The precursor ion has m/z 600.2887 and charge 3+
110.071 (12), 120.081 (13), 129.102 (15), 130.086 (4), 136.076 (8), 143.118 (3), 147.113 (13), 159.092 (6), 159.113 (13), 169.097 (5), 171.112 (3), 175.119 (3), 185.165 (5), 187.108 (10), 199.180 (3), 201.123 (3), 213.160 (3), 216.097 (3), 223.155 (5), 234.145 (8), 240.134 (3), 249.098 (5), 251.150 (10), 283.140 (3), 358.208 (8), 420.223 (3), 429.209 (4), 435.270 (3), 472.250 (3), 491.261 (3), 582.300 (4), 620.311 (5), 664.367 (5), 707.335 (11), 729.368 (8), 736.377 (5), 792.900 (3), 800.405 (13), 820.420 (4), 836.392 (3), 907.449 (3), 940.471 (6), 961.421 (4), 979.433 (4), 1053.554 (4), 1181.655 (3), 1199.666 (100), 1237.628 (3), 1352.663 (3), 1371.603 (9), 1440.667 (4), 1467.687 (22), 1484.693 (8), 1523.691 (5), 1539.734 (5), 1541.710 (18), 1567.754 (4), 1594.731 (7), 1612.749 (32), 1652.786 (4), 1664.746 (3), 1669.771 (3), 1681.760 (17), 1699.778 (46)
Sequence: VSAGLAENQSLSEAWSK and a sodium ion in place of a proton (+21.982 Da), position not fixed by the fragments
Estimated confidence: fairly confident
Could also be: -
From protein: Photosystem II CP47 reaction center protein (psbB, Q3C1K3) | Measured neutral mass: 1797.844 Da
Peak annotations:
110.071 12 n/a
120.081 13 n/a
129.102 15 y1-H2O
130.086 4 y1-NH3
136.076 8 n/a
143.118 3 int GL-CO
147.113 13 y1
159.092 6 W immonium
159.113 13 a2
169.097 5 b2-H2O
171.112 3 int GL
175.119 3 n/a
185.165 5 n/a
187.108 10 b2
199.180 3 n/a
201.123 3 int SL
213.160 3 n/a
216.097 3 int QS
223.155 5 n/a
234.145 8 y2
240.134 3 b3-H2O
249.098 5 n/a
251.150 10 n/a
283.140 3 n/a
358.208 8 n/a
420.223 3 y3
429.209 4 n/a
435.270 3 n/a
472.250 3 n/a
491.261 3 y4
582.300 4 n/a
620.311 5 n/a
664.367 5 n/a
707.335 11 y6
729.368 8 n/a
736.377 5 n/a
792.900 3 n/a
800.405 13 n/a
820.420 4 y7
836.392 3 n/a
907.449 3 y8
940.471 6 n/a
961.421 4 n/a
979.433 4 n/a
1053.554 4 n/a
1181.655 3 n/a
1199.666 100 n/a
1237.628 3 n/a
1352.663 3 n/a
1371.603 9 y12
1440.667 4 n/a
1467.687 22 n/a
1484.693 8 y13
1523.691 5 n/a
1539.734 5 n/a
1541.710 18 y14
1567.754 4 n/a
1594.731 7 y15-H2O
1612.749 32 y15
1652.786 4 n/a
1664.746 3 n/a
1669.771 3 n/a
1681.760 17 y16-H2O
1699.778 46 y16

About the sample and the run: Sample origin: Nicotiana benthamiana. Formaldehyde-fixed leaves; FANS then FAPS of CoilinA-GFP particles, ultracentrifugation; or TurboID biotin labelling with streptavidin enrichment. SDS-PAGE in-gel digestion, C18 StageTips; nanoLC-MS/MS on Exploris 480 (top20 HCD) or Q Exactive HF (top7). Conditions of this sample: material: leaf nuclear fractions and isolated Cajal bodies; extract: fluorescence-activated sorted nuclei and particles, crosslink reversed; method: label-free, Orbitrap Exploris 480, top20 HCD; pooled peak list. Enzymatic digestion was performed using trypsin. Multiply charged fragments may be listed at their singly charged m/z, since the data were charge-deconvoluted.